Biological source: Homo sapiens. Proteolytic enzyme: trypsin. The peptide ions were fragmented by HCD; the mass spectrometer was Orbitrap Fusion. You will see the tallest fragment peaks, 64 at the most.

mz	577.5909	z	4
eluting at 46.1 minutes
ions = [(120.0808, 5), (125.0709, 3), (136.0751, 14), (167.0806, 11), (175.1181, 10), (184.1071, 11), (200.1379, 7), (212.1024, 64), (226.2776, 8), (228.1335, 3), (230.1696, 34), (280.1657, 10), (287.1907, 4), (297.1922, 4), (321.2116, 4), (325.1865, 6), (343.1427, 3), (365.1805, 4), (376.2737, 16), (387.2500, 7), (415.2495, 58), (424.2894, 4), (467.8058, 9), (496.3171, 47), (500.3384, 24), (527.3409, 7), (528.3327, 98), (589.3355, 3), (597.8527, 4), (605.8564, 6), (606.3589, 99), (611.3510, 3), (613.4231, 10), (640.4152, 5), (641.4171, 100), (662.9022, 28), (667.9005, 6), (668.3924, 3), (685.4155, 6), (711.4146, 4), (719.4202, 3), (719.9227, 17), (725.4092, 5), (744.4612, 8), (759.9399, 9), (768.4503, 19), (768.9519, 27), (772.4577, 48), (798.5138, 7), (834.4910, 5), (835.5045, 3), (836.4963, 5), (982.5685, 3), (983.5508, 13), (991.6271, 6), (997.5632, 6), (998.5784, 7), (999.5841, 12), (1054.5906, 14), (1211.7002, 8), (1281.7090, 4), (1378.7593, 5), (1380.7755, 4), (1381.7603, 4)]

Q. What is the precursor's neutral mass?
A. It comes to 2306.334 Da, via (m/z − 1.00728) × 4.

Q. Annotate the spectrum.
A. 376.2737 = y1 +K[+229.1629], 424.2894 = y3²⁺ +NK[+229.1629], 467.8058 = y4²⁺ +S, 991.6271 = y5 +G, 496.3171 = y5²⁺, 1211.7002 = y7 +GY, 606.3589 = y7²⁺, 662.9022 = y8²⁺ +I, 719.9227 = y9²⁺ +N, 768.4503 = y10²⁺ +P, 287.1907 = b1 +[+229.1629]-G, 415.2495 = b2 +Q, 528.3327 = b3 +I, 641.4171 = b4 +L, 772.4577 = b5 +M, 983.5508 = b7 +PN, 711.4146 = y9-NH3²⁺, 759.9399 = y10-NH3²⁺, 387.2500 = a2, 500.3384 = a3, 613.4231 = a4, 744.4612 = a5, 184.1071 = int PN-CO, 200.1379 = int NI-CO, 212.1024 = int PN, 228.1335 = int NI, 325.1865 = int PNI, 343.1427 = int MPN, 136.0751 = imm Y, 230.1696 = intact tag, 768.9519 = y10²⁺ M+1

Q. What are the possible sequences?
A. [+229.1629]-GQILMPNIGYGSNK[+229.1629]K[+229.1629] 0.99

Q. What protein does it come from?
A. Large ribosomal subunit protein eL32 (RPL32, P62910), residues 51 to 65.

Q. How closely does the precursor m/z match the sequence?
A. The calculated m/z comes out at 577.5920, for an error of -1.9 ppm.

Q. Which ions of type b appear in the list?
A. b1, b2, b3, b4, b5 and b7.

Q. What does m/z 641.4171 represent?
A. Peak m/z 641.4171 -> b4: the first 4 residues (GQIL), charge 1+.